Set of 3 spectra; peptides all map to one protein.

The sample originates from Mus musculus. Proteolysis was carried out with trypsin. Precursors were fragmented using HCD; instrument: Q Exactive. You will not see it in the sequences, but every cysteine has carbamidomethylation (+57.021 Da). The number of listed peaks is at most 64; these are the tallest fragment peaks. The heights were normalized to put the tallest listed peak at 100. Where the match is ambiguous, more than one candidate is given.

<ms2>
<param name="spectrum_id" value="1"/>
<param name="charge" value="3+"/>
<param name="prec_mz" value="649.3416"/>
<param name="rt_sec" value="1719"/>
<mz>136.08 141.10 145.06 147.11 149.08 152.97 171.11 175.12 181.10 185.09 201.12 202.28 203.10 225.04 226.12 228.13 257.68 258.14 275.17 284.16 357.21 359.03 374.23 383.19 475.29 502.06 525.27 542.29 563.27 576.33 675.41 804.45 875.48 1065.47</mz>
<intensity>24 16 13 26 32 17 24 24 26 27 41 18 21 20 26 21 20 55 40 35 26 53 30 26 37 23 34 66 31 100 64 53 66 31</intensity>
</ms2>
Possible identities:
1. KDIGQPTTTEAEVTTVQK (confident)
Peaks accounted for:
147.11 y(1)
171.11 internal IG
185.09 internal TT-H2O
201.12 internal VT
203.10 internal TT
226.12 b(2)-H2O
228.13 internal VQ
258.14 y(2)-NH3
275.17 y(2)
357.21 b(3)
374.23 y(3)
475.29 y(4)
525.27 b(5)-NH3
542.29 b(5)
563.27 b(11)-NH3++
576.33 y(5)
675.41 y(6)
804.45 y(7)
875.48 y(8)

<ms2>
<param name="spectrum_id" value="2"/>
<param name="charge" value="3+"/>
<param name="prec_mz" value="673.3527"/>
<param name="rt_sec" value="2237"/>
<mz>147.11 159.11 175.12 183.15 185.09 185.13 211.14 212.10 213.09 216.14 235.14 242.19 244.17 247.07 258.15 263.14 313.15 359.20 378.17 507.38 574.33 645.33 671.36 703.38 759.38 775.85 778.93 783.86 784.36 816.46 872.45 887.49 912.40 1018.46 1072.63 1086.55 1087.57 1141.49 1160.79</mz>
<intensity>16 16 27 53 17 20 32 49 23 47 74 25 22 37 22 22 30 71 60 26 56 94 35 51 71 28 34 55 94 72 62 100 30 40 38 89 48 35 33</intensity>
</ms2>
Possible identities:
1. MDSKPLMGSAIALESKPSR (confident)
Peaks accounted for:
175.12 y(1)
247.07 b(2)
359.20 y(3)
574.33 y(5)
703.38 y(6)
778.93 y(15)++
816.46 y(7)
887.49 y(8)
1018.46 b(10)

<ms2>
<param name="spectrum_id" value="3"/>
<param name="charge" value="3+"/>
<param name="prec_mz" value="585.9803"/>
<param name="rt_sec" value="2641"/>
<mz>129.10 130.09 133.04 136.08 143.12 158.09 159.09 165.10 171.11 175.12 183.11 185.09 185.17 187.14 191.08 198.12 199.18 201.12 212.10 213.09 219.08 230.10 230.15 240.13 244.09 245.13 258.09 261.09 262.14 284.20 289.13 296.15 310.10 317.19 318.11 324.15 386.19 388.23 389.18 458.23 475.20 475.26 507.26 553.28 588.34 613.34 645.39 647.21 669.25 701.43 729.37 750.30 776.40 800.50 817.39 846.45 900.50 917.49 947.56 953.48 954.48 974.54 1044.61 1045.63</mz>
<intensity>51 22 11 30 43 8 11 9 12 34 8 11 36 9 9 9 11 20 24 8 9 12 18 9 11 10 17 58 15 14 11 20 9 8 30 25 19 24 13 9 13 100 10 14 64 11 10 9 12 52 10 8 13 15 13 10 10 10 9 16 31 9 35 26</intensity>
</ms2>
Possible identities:
1. NPDPCKPFVLISAAAR (confident)
Peaks accounted for:
133.04 Imm-C(cam)
158.09 y(1)-NH3
175.12 y(1)
212.10 b(2)
310.10 b(3)-NH3
317.19 y(3)
386.19 internal PCK
388.23 y(4)
458.23 y(5)-NH3
475.26 y(5)
588.34 y(6)
701.43 y(7)
729.37 internal PCKPFV
800.50 y(8)
947.56 y(9)
1044.61 y(10)

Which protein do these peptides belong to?
Acrosomal protein KIAA1210 (Kiaa1210, E9Q0C6).